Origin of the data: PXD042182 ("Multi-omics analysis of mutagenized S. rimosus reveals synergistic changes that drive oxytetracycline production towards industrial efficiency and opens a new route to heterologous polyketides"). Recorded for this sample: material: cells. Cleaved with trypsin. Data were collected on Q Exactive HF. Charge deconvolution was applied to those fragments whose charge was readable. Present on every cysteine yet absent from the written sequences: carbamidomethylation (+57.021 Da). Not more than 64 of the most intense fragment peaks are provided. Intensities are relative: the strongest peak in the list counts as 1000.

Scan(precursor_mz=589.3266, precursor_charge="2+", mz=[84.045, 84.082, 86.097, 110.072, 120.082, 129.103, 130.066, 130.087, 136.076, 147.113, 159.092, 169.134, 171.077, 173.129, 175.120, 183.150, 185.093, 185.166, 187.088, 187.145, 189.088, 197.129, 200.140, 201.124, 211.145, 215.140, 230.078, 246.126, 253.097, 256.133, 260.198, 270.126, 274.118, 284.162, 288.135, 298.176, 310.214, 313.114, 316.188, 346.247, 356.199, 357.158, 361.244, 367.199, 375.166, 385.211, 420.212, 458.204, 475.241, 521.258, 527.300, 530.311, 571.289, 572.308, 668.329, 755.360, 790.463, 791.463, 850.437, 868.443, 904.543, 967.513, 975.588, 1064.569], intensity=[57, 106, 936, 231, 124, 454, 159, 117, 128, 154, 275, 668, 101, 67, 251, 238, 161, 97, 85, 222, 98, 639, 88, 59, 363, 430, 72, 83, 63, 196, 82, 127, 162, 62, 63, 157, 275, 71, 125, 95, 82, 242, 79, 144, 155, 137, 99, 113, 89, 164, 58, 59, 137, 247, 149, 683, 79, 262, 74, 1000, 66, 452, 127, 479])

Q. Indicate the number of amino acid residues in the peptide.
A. 11 residues in total.

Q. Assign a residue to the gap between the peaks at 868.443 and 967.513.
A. The match is valine (V): gap 99.070, residue mass 99.068.

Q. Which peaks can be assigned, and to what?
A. [(147.113, "y1 +K"), (420.212, "y4 +GSE"), (521.258, "y5 +T"), (668.329, "y6 +F"), (755.360, "y7 +S"), (868.443, "y8 +I"), (967.513, "y9 +V"), (1064.569, "y10 +P"), (211.145, "b2 +LP"), (310.214, "b3 +V"), (129.103, "y1-H2O"), (130.087, "y1-NH3"), (850.437, "y8-H2O"), (183.150, "a2"), (169.134, "internal PV-CO"), (173.129, "internal IS-CO"), (197.129, "internal PV"), (201.124, "internal IS"), (84.045, "Imm-E-H2O"), (84.082, "Imm-K-NH3"), (86.097, "Imm-L/I"), (120.082, "Imm-F")]

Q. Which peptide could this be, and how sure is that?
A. {"LPVISFTGSEK": 0.99}

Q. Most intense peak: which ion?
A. What appears at m/z 868.443 is y8, namely the last 8 residues (ISFTGSEK), charge 1+.

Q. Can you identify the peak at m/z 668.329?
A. That peak, m/z 668.329, is y6: the last 6 residues (FTGSEK), charge 1+.

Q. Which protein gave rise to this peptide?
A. NADP-dependent glyceraldehyde-3-phosphate dehydrogenase (gapN, A0ABY3YYS0), residues 222 to 232.